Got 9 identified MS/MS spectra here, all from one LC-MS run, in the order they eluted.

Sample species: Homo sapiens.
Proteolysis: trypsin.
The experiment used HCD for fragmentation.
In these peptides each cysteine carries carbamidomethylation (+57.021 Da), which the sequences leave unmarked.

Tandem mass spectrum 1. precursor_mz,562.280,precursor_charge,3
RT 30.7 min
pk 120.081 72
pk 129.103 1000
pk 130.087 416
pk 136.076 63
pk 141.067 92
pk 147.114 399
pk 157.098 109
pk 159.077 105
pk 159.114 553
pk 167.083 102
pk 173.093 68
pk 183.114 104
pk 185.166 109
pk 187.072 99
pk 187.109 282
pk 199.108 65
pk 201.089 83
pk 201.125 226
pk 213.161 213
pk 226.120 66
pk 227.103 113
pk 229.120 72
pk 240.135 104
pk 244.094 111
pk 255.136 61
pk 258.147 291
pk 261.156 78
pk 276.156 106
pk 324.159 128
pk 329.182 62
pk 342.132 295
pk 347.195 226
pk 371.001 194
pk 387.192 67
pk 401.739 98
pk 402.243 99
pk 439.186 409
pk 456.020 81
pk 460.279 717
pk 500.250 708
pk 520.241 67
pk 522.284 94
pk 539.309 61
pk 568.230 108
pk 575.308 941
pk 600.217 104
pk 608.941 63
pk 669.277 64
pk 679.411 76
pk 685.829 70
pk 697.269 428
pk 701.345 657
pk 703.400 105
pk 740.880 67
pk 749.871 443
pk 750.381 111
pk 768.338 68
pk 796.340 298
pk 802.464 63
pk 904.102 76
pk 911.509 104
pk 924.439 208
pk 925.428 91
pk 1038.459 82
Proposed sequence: VSPPEDEEVKN(deam)LAEK, strong, 90%
PTMs: deamidation on N11; Backbone bonds with an ion: 9 of 14; Protein: SURP and G-patch domain-containing protein 1 (SUGP1, Q8IWZ8); Neutral mass: 1683.818 Da; Order taken from the database: V1-S2, P4-E8
Explained peaks: [(129.103, "y1-H2O"), (130.087, "y1-NH3"), (147.114, "y1"), (159.114, "a2"), (173.093, "AE-CO internal"), (187.109, "b2"), (199.108, "PE-CO internal"), (201.089, "AE internal"), (201.125, "EV-CO internal"), (227.103, "PE internal"), (229.120, "EV internal"), (258.147, "y2-H2O"), (276.156, "y2"), (324.159, "PPE internal"), (329.182, "y3-H2O"), (342.132, "PED internal"), (347.195, "y3"), (401.739, "y7^2"), (402.243, "y7^2 13C"), (439.186, "PPED internal"), (460.279, "y4"), (500.250, "y13^3"), (568.230, "PPEDE internal"), (575.308, "y5"), (600.217, "PEDEE internal"), (697.269, "PPEDEE internal"), (701.345, "y12^2"), (703.400, "y6"), (749.871, "y13^2"), (802.464, "y7")]

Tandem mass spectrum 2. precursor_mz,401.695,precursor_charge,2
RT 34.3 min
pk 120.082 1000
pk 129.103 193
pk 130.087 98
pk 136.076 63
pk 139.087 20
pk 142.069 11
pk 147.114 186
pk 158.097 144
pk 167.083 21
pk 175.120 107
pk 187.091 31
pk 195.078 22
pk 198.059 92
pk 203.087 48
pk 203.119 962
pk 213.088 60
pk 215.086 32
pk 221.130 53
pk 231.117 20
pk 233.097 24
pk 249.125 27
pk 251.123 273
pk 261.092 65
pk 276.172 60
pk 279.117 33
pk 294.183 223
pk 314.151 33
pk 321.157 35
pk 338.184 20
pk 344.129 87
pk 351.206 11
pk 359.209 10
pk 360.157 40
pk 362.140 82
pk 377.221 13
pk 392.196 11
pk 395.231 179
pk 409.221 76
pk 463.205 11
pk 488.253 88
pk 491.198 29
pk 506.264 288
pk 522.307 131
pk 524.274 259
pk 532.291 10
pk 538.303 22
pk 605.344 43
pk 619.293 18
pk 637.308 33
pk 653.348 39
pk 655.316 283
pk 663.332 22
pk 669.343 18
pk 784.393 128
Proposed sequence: FMETFK, very strong, 99%
PTMs: none; Backbone bonds with an ion: 5 of 5; Protein: SURP and G-patch domain-containing protein 1 (SUGP1, Q8IWZ8); Neutral mass: 801.375 Da; Order taken from the database: none
Explained peaks: [(120.082, "immonium F"), (129.103, "y1-H2O"), (130.087, "y1-NH3"), (147.114, "y1"), (221.130, "TF-CO internal"), (233.097, "ME-CO internal"), (249.125, "TF internal"), (251.123, "a2"), (261.092, "ME internal"), (276.172, "y2-H2O"), (279.117, "b2"), (294.183, "y2"), (344.129, "MET-H2O internal"), (362.140, "MET internal"), (377.221, "y3-H2O"), (395.231, "y3"), (491.198, "b4-H2O"), (506.264, "y4-H2O"), (524.274, "y4"), (637.308, "y5-H2O"), (655.316, "y5")]

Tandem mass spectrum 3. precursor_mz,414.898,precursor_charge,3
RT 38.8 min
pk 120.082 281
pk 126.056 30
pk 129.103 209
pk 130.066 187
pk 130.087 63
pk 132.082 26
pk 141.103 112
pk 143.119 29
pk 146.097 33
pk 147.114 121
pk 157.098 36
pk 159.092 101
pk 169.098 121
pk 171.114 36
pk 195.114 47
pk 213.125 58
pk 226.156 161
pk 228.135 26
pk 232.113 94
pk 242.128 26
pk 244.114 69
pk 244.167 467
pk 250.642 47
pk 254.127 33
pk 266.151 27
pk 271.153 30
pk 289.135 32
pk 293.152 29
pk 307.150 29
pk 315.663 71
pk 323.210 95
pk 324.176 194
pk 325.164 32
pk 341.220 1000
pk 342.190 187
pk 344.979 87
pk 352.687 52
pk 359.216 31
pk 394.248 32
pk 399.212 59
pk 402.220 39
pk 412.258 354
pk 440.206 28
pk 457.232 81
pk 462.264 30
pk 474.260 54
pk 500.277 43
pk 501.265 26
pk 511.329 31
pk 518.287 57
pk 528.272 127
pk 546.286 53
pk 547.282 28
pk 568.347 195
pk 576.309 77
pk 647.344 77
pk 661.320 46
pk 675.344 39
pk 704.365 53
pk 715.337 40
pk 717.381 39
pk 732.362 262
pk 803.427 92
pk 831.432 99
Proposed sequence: ANRWFGVAPPK, very strong, 99%
PTMs: none; Backbone bonds with an ion: 8 of 10; Protein: SURP and G-patch domain-containing protein 1 (SUGP1, Q8IWZ8); Neutral mass: 1241.672 Da; Order taken from the database: A1-R3
Explained peaks: [(120.082, "immonium F"), (129.103, "y1-H2O"), (130.087, "y1-NH3"), (141.103, "AP-CO internal"), (147.114, "y1"), (157.098, "GV internal"), (159.092, "immonium W"), (169.098, "AP internal"), (171.114, "y3^2"), (195.114, "PP internal"), (226.156, "y2-H2O"), (228.135, "GVA internal"), (244.167, "y2"), (266.151, "APP internal"), (271.153, "NR internal"), (323.210, "y3-H2O"), (324.176, "b3-H2O"), (325.164, "b3-NH3"), (341.220, "y3"), (342.190, "b3"), (394.248, "y4-H2O"), (412.258, "y4"), (457.232, "NRW internal"), (500.277, "a4"), (511.329, "y5"), (528.272, "b4"), (547.282, "RWFG internal"), (568.347, "y6"), (647.344, "a5"), (675.344, "b5"), (704.365, "a6"), (715.337, "b6-NH3"), (732.362, "b6"), (831.432, "b7")]

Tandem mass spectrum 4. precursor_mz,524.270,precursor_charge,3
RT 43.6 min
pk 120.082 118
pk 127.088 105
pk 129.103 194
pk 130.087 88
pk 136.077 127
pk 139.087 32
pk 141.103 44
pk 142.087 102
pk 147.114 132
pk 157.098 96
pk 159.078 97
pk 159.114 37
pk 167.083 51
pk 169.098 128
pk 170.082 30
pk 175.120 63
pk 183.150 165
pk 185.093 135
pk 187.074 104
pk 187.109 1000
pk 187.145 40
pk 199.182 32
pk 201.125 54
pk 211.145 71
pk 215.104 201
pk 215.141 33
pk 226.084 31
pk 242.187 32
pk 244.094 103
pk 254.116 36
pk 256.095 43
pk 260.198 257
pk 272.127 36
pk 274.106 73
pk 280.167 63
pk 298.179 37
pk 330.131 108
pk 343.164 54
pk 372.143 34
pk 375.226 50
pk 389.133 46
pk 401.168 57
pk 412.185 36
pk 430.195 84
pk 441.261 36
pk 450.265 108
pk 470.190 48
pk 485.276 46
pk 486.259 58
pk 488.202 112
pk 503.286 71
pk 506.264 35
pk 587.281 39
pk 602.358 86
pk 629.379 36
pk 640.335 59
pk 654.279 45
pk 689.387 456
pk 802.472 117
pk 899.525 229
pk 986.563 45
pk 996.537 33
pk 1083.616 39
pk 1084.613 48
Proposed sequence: DVDASPSPLSVQDLK, strong, 90%
PTMs: none; Backbone bonds with an ion: 13 of 14; Protein: SURP and G-patch domain-containing protein 1 (SUGP1, Q8IWZ8); Neutral mass: 1569.788 Da; Order taken from the database: D1-V2
Explained peaks: [(129.103, "y1-H2O"), (130.087, "y1-NH3"), (147.114, "y1"), (157.098, "SP-CO internal"), (159.078, "AS internal"), (167.083, "SP-H2O internal"), (183.150, "PL-CO internal"), (185.093, "SP internal"), (187.074, "DA internal"), (187.109, "a2"), (201.125, "LS internal"), (211.145, "PL internal"), (215.104, "b2"), (242.187, "y2-H2O"), (244.094, "QD internal"), (254.116, "SPS-H2O internal"), (256.095, "DAS-H2O internal"), (260.198, "y2"), (272.127, "SPS internal"), (274.106, "DAS internal"), (280.167, "SPL-H2O internal"), (298.179, "SPL internal"), (330.131, "b3"), (343.164, "VQD internal"), (375.226, "y3"), (401.168, "b4"), (430.195, "SVQD internal"), (441.261, "y8-H2O^2"), (450.265, "y8^2"), (470.190, "b5-H2O"), (485.276, "y4-H2O"), (486.259, "y4-NH3"), (488.202, "b5"), (503.286, "y4"), (602.358, "y5"), (640.335, "PLSVQD internal"), (654.279, "b7-H2O"), (689.387, "y6"), (802.472, "y7"), (899.525, "y8"), (986.563, "y9"), (1083.616, "y10"), (1084.613, "y10 13C")]

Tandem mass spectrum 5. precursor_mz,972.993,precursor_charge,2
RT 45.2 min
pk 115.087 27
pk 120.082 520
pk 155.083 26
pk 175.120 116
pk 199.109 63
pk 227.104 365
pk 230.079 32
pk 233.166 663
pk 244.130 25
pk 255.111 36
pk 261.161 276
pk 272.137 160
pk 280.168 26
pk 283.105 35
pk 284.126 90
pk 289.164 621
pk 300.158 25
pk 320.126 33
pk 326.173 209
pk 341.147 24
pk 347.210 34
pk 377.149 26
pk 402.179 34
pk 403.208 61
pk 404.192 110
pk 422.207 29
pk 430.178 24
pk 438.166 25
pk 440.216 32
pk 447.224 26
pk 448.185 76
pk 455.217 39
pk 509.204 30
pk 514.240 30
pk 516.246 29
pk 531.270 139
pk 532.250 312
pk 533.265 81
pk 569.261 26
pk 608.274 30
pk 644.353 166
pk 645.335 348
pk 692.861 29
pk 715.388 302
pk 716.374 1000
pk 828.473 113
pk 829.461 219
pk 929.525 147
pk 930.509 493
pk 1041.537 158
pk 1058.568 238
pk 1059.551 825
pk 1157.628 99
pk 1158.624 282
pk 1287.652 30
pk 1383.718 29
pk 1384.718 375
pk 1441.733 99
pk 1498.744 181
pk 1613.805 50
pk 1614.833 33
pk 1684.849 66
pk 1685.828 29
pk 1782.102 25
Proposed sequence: FIADGGPEVETIALQN(deam)NR, strong, 95%
PTMs: deamidation on N16; Backbone bonds with an ion: 16 of 17; Protein: SURP and G-patch domain-containing protein 1 (SUGP1, Q8IWZ8); Neutral mass: 1943.971 Da; Order taken from the database: F1-I2
Explained peaks: [(120.082, "immonium F"), (155.083, "GP internal"), (175.120, "y1"), (199.109, "PE-CO internal"), (227.104, "PE internal"), (230.079, "N(deam)N internal"), (233.166, "a2"), (261.161, "b2"), (272.137, "y2-NH3"), (284.126, "GPE internal"), (289.164, "y2"), (300.158, "IAD internal"), (326.173, "PEV internal"), (341.147, "GGPE internal"), (404.192, "y3"), (447.224, "b4"), (455.217, "PEVE internal"), (514.240, "y4-H2O"), (532.250, "y4"), (645.335, "y5"), (692.861, "y12^2"), (716.374, "y6"), (829.461, "y7"), (930.509, "y8"), (1041.537, "y9-H2O"), (1059.551, "y9"), (1158.624, "y10"), (1287.652, "y11"), (1384.718, "y12"), (1441.733, "y13"), (1498.744, "y14"), (1613.805, "y15")]

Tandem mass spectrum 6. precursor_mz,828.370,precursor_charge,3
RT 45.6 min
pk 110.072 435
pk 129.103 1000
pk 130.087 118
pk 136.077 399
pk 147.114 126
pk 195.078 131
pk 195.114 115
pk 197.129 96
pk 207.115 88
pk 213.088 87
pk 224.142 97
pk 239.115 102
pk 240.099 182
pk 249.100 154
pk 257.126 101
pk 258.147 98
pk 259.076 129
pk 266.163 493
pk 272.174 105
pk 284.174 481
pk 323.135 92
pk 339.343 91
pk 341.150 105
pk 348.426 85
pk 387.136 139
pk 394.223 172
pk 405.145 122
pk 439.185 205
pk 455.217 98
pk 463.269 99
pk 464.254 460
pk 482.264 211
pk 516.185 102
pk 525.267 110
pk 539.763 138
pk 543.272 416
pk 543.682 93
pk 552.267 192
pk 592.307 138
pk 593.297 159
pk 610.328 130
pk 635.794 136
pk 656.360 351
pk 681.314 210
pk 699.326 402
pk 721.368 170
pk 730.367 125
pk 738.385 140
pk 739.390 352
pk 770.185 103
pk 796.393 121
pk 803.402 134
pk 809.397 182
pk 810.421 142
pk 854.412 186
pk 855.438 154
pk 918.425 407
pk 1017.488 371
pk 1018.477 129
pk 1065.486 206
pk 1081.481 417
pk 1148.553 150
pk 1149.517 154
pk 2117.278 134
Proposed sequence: QLKEQQEMQQMYDM(ox)IMQHK, strong, 90%
PTMs: oxidation on M14; Backbone bonds with an ion: 7 of 18; Protein: SURP and G-patch domain-containing protein 1 (SUGP1, Q8IWZ8); Neutral mass: 2482.088 Da; Order taken from the database: Q1-M11, M16-Q17
Explained peaks: [(110.072, "immonium H"), (129.103, "y1-H2O"), (130.087, "y1-NH3"), (136.077, "immonium Y"), (147.114, "y1"), (224.142, "b2-H2O"), (266.163, "y2-H2O"), (284.174, "y2"), (394.223, "y3-H2O"), (482.264, "b4-NH3"), (525.267, "y4-H2O"), (543.272, "y4"), (610.328, "b5-NH3"), (656.360, "y5"), (738.385, "b6-NH3"), (803.402, "y6"), (918.425, "y7"), (1017.488, "y8-CH4SO"), (1081.481, "y8")]

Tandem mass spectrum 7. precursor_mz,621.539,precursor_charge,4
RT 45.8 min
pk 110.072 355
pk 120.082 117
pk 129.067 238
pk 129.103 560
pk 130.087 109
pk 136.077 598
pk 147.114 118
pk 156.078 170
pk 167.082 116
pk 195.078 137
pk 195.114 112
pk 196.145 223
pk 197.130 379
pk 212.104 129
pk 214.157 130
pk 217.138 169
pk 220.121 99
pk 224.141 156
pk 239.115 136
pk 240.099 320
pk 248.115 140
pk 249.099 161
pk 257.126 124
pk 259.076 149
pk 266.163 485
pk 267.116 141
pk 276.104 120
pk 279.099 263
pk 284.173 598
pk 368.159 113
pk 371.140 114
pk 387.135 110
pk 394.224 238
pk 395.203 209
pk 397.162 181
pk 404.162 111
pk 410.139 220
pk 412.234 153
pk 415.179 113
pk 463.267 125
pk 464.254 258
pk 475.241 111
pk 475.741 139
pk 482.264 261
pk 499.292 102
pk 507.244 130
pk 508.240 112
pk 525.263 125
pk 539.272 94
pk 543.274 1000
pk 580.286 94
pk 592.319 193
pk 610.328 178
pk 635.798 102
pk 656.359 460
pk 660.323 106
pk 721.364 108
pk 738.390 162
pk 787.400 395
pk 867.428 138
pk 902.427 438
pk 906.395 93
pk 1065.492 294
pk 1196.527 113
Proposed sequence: QLKEQQEM(ox)QQMYDMIMQHK, strong, 90%; alternatively QLKEQQEMQQM(ox)YDMIMQHK, very weak, 5%
The doubt is over which residue is modified.
PTMs: oxidation on M8; Backbone bonds with an ion: 10 of 18; Protein: SURP and G-patch domain-containing protein 1 (SUGP1, Q8IWZ8); Neutral mass: 2482.127 Da; Order taken from the database: Q1-E4, Q5-Q10
Explained peaks for the first candidate: [(110.072, "immonium H"), (129.103, "y1-H2O"), (130.087, "y1-NH3"), (136.077, "immonium Y"), (147.114, "y1"), (214.157, "a2"), (224.141, "b2-H2O"), (257.126, "QQ internal"), (266.163, "y2-H2O"), (276.104, "M(ox)Q internal"), (279.099, "YD internal"), (284.173, "y2"), (394.224, "y3-H2O"), (395.203, "y3-NH3"), (404.162, "M(ox)QQ internal"), (410.139, "MYD internal"), (412.234, "y3"), (482.264, "b4-NH3"), (499.292, "b4"), (507.244, "b8-H2O^2"), (525.263, "y4-H2O"), (543.274, "y4"), (610.328, "b5-NH3"), (635.798, "b10-NH3^2"), (656.359, "y5"), (738.390, "b6-NH3"), (787.400, "y6"), (867.428, "b7-NH3"), (902.427, "y7"), (1065.492, "y8"), (1196.527, "y9")]

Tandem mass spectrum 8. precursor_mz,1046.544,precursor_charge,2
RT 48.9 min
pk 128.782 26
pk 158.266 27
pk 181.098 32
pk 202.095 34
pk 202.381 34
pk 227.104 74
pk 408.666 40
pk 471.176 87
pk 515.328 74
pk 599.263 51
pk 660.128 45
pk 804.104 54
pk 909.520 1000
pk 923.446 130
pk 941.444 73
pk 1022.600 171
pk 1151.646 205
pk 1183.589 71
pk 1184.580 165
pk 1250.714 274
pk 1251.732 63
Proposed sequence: WGPEEDKVELPPAELVQR, strong, 90%
PTMs: none; Backbone bonds with an ion: 5 of 17; Protein: SURP and G-patch domain-containing protein 1 (SUGP1, Q8IWZ8); Neutral mass: 2091.073 Da; Order taken from the database: W1-K7, P11-E14, L15-R18
Explained peaks: [(227.104, "PE internal"), (471.176, "PEED internal"), (515.328, "y4"), (909.520, "y8"), (941.444, "b8"), (1022.600, "y9"), (1151.646, "y10"), (1250.714, "y11")]

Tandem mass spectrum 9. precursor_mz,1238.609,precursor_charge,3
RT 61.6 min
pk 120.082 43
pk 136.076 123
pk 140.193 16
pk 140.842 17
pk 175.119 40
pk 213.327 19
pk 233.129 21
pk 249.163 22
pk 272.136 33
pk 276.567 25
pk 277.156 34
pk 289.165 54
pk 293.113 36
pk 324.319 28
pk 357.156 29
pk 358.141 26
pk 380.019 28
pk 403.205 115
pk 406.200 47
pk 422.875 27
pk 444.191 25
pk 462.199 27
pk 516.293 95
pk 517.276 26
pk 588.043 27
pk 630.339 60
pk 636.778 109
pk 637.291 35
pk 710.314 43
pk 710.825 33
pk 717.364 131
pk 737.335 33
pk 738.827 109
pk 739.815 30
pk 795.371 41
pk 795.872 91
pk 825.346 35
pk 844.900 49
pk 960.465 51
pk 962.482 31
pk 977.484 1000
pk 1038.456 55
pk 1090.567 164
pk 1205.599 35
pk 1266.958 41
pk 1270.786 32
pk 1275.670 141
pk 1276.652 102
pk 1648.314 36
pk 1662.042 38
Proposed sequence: NPYSFQSDVYAFGIVLYELMTGQLPYSNINNR, strong, 90%
PTMs: none; Backbone bonds with an ion: 11 of 31; Protein: Serine/threonine-protein kinase B-raf (BRAF, P15056); Neutral mass: 3712.805 Da; Order taken from the database: N1-S4, F5-Q6, S7-V9, Y10-Q23, P25-Y26
Explained peaks: [(120.082, "immonium F"), (136.076, "immonium Y"), (175.119, "y1"), (272.136, "y2-NH3"), (277.156, "LY internal"), (289.165, "y2"), (293.113, "YE internal"), (357.156, "b3-H2O"), (358.141, "b3-NH3"), (403.205, "y3"), (406.200, "LYE internal"), (444.191, "b4-H2O"), (462.199, "b4"), (516.293, "y4"), (630.339, "y5"), (710.314, "PYSFQS internal"), (717.364, "y6"), (737.335, "b6"), (960.465, "y8-NH3"), (977.484, "y8"), (1038.456, "b9"), (1090.567, "y9")]